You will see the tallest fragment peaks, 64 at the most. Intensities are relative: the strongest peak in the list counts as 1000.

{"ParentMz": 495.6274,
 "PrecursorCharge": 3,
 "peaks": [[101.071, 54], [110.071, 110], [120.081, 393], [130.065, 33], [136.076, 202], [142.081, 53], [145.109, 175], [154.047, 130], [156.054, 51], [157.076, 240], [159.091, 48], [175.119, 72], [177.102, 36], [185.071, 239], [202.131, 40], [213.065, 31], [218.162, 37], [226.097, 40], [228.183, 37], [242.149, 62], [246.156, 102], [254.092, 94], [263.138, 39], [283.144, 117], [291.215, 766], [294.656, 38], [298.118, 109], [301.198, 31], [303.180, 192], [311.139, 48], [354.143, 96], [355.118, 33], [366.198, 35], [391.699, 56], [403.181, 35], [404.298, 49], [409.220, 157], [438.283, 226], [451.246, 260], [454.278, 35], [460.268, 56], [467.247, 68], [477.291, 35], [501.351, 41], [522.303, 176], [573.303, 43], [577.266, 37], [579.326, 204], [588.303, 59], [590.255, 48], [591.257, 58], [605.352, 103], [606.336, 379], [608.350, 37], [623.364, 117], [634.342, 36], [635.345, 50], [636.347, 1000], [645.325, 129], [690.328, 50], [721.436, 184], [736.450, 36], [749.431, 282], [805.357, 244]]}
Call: (itraq4)-TYLGGIIQGFK(itraq4)
Probability: 0.99
PTMs: an iTRAQ 4-plex tag on the N-terminus and an iTRAQ 4-plex tag on K11 | Chemical formula: C65[13C]6H113N15[15N]2O17 | Precursor mass error: -2.6 ppm | Bond coverage: 9 of 10 | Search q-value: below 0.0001 | From protein: Cation channel sperm-associated auxiliary subunit gamma 2 (Catsperg2, C6KI89) | Residues: 860-870
What each peak is: b5+ 636.35 | y1+ 291.22 | immonium F 120.08 | y4-NH3+ 606.34 | b6+ 749.43 | y2+ 438.28 | b4+ 579.33 | immonium Y 136.08 | a6+ 721.44 | b3+ 522.30 | tag ion 145.11 | b2+ 409.22 | y4+ 623.36 | y4-H2O+ 605.35 | b1+ 246.16 | internal IQ 242.15 | immonium Q 101.07 | a1+ 218.16 | a5+ 608.35 | y5+ 736.45 | y3-H2O+ 477.29

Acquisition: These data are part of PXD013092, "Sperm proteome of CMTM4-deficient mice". The specimen is from Mus musculus. The sample: material: sperm; itraq mix: Cmtm4 knockout and wild type. The digest was prepared with trypsin. MS used: Q Exactive.